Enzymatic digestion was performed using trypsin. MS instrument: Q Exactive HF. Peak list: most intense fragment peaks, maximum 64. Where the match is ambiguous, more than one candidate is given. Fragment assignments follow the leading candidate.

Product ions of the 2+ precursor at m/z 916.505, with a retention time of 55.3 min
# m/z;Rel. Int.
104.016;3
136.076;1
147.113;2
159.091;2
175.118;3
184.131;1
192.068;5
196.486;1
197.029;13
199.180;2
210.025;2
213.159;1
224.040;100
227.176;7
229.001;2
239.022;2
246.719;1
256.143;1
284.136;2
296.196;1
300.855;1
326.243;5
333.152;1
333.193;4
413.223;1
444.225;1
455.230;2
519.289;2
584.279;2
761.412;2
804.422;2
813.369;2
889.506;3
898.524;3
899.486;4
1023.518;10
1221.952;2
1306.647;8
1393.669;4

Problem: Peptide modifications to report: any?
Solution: No, none.

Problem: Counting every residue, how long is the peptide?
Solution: A total of 16 residues.

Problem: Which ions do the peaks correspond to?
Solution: {"y1 +R": 175.118, "y3 +TH": 413.223, "y9": 1023.518, "y11 +PW": 1306.647, "y12 +S": 1393.669, "b2 +LL": 227.176, "b3 +V": 326.243, "a2": 199.180, "W immonium": 159.091}

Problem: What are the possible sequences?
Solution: {"LLVLSPWPLGLDDTHR": "99%"}